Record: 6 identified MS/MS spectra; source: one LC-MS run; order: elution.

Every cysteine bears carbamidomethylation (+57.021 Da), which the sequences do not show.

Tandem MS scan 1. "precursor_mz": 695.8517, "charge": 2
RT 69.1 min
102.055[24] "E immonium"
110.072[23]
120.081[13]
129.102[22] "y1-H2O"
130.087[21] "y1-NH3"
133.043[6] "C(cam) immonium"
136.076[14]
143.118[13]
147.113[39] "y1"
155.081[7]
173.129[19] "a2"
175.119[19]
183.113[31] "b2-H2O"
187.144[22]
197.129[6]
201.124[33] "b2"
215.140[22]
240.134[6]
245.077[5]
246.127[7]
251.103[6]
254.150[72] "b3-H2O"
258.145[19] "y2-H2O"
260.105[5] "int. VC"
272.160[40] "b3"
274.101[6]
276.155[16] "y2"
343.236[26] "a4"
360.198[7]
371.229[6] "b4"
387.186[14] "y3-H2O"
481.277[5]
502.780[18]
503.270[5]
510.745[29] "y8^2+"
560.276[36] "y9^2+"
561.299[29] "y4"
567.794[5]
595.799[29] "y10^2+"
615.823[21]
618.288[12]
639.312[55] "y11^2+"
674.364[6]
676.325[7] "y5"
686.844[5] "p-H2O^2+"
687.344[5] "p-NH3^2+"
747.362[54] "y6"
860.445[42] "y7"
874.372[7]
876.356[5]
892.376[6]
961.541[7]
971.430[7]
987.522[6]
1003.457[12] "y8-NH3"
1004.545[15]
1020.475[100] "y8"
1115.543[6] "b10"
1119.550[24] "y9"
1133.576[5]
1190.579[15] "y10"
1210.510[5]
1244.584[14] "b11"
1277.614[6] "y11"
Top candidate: LSAVCIADREEK
Assignment confidence: 99%
Bond coverage: 10 of 11
Source protein: Probable ATP-dependent RNA helicase DHX40 (DHX40, Q8IX18)
Protein's organism: Homo sapiens
Measured neutral mass: 1389.689 Da

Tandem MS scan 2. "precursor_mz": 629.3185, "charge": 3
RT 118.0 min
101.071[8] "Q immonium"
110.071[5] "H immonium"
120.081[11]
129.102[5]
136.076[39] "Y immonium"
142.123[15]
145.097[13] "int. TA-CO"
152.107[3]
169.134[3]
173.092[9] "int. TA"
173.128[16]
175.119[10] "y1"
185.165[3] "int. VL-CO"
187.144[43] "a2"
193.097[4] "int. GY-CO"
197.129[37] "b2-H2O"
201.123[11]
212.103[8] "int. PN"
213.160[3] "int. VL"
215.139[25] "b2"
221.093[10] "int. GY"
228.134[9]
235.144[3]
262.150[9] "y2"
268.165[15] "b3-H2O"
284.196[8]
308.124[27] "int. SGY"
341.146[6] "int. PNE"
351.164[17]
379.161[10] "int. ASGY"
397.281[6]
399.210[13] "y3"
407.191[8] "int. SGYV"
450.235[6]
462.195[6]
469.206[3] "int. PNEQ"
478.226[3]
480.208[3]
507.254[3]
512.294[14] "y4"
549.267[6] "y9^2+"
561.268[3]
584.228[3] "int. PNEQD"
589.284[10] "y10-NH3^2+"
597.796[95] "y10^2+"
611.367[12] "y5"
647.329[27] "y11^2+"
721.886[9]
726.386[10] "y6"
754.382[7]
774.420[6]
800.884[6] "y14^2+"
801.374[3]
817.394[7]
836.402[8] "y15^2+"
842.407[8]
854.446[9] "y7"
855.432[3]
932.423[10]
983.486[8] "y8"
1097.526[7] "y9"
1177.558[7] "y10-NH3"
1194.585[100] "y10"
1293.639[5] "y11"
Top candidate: ITASGYVPNEQDVLHSR
Assignment confidence: 99%
Bond coverage: 13 of 16
Source protein: Guanine nucleotide-binding protein G(t) subunit alpha-3 (GNAT3, A8MTJ3)
Protein's organism: Homo sapiens
Measured neutral mass: 1884.934 Da

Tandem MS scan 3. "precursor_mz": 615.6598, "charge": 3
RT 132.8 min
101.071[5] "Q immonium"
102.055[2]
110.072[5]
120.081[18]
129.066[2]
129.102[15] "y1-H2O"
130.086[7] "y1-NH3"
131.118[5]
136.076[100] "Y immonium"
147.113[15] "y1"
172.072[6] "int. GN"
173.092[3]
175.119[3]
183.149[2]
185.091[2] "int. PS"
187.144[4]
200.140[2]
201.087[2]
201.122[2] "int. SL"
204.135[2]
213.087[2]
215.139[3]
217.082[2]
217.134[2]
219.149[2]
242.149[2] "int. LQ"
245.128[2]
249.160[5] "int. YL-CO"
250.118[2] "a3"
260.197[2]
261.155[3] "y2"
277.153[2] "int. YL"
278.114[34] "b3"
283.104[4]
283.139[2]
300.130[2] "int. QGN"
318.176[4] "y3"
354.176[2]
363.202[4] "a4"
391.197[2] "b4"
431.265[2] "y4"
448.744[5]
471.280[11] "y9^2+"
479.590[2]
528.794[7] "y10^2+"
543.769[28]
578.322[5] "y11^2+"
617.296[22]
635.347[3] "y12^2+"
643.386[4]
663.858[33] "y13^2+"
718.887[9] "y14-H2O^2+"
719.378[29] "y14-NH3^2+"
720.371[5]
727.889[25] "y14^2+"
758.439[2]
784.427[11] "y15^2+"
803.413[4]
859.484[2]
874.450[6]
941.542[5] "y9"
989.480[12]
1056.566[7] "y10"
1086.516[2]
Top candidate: GGYLQGNVN(deam)GRLPSLGNK
Assignment confidence: 99%
Bond coverage: 11 of 17
Source protein: Cystine/glutamate transporter (SLC7A11, Q9UPY5)
Protein's organism: Homo sapiens
Measured neutral mass: 1843.958 Da

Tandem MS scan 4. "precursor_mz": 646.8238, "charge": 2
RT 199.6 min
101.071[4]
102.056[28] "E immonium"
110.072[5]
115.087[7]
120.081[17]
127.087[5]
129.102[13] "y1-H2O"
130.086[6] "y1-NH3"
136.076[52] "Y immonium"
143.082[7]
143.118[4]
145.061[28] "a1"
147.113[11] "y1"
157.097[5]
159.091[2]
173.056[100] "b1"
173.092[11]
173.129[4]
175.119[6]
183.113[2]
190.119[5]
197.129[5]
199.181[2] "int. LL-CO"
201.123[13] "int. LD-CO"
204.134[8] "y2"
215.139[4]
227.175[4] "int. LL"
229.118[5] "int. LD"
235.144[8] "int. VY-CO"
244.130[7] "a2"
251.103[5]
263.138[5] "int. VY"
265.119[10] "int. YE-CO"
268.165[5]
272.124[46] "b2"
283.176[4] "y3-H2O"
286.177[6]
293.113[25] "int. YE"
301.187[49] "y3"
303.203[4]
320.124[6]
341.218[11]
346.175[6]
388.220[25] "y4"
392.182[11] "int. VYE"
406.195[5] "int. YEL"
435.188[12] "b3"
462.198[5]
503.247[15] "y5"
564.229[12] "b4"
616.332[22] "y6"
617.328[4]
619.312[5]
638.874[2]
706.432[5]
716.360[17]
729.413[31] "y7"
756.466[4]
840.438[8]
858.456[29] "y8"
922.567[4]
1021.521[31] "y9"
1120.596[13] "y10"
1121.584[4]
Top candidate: (carb)-EVYELLDSPGK
Assignment confidence: 99%
Bond coverage: 10 of 10
Source protein: Bifunctional phosphoribosylaminoimidazole carboxylase/phosphoribosylaminoimidazole succinocarboxamide synthetase (PAICS, P22234)
Protein's organism: Homo sapiens
Measured neutral mass: 1291.633 Da

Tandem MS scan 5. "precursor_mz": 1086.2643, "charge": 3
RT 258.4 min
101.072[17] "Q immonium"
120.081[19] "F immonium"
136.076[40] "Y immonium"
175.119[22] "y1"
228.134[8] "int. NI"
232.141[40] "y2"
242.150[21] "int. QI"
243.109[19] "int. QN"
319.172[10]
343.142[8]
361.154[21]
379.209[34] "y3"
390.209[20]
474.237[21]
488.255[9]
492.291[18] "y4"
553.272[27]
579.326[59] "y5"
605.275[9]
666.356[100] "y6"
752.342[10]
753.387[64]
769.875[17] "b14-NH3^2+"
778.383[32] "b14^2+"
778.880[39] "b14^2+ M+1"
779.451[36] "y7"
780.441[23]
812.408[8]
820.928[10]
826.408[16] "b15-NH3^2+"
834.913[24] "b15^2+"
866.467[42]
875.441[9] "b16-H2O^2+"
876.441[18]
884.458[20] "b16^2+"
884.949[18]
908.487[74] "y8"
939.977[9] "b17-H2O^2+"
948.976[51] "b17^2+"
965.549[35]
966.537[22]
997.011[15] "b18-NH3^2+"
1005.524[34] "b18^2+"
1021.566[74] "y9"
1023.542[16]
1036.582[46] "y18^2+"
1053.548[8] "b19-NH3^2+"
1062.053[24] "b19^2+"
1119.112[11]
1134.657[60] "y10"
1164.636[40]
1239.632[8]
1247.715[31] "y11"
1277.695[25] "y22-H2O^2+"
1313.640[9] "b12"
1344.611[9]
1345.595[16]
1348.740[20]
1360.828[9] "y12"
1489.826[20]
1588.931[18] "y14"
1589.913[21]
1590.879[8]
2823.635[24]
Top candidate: ETGNIAVHTVYQNQIVELILLELSSIFGR
Assignment confidence: 99%
Bond coverage: 17 of 28
Source protein: Rho GTPase-activating protein 12 (ARHGAP12, Q8IWW6)
Protein's organism: Homo sapiens
Measured neutral mass: 3255.771 Da

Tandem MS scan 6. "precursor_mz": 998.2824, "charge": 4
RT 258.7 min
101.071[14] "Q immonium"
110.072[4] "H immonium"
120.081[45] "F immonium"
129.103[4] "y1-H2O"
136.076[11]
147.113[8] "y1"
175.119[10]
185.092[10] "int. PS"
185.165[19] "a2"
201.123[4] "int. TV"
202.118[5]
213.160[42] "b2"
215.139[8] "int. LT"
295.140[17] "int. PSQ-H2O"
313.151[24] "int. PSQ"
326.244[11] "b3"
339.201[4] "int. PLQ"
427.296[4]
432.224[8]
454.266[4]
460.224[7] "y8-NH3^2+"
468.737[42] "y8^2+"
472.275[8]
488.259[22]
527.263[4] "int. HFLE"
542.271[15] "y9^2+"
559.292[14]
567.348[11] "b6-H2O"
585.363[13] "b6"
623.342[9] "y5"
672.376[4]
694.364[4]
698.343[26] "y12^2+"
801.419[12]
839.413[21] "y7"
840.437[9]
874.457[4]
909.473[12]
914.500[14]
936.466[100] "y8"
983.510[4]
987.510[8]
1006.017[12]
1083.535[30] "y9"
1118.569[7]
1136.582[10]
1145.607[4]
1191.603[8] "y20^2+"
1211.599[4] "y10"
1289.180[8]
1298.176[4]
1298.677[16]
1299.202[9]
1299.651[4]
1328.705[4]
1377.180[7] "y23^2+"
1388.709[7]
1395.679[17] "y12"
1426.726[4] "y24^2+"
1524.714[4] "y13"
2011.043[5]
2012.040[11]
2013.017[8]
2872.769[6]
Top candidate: VLLTGTPLQNTVEELFSLLHFLEPSQFPSESEFLK
Assignment confidence: 90%
Bond coverage: 14 of 34
Source protein: Chromodomain-helicase-DNA-binding protein 8 (CHD8, Q9HCK8)
Protein's organism: Homo sapiens
Measured neutral mass: 3989.100 Da

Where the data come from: The specimen is from Homo sapiens. The sample: material: cell line; strain: TOV112DR. Cleaved with trypsin. MS/MS fragmentation: HCD.